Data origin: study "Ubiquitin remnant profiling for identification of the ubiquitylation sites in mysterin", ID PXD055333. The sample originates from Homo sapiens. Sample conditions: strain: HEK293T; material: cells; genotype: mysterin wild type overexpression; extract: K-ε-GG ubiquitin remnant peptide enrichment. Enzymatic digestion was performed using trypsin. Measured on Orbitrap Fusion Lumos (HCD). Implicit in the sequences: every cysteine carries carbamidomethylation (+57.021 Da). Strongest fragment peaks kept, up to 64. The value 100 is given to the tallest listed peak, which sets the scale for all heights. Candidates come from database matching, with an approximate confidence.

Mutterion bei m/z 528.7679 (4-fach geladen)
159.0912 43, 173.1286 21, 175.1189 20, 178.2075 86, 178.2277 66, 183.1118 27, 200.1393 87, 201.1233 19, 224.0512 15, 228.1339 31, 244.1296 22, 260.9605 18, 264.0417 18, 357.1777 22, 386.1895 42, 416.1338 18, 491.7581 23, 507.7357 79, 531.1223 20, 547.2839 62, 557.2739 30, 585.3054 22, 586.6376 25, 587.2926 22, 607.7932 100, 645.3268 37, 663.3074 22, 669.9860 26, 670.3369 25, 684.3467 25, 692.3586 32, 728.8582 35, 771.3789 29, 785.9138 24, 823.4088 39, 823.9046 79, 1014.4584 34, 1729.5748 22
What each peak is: imm W at 159.09, int(TV-CO) at 173.13, y1 at 175.12, int(TV-H2O) at 183.11, a2 at 200.14, int(TV) at 201.12, b2 at 228.13, int(GSV) at 244.13, b3 at 357.18, y7^2 at 386.19, b7-NH3^2 at 491.76, y9^2 at 507.74, y5 at 547.28, y10^2 at 557.27, y11^2 at 607.79, y6 at 684.35, y12^2 at 728.86, y7 at 771.38, y9 at 1014.46
Candidate: NLEWLK[GG]TVNESHGSVER
Reliability: 0.99
Mods: a diglycine remnant of ubiquitin on K6
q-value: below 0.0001
Protein match: E3 ubiquitin-protein ligase RNF213 (RNF213, Q63HN8)
Protein's organism: Homo sapiens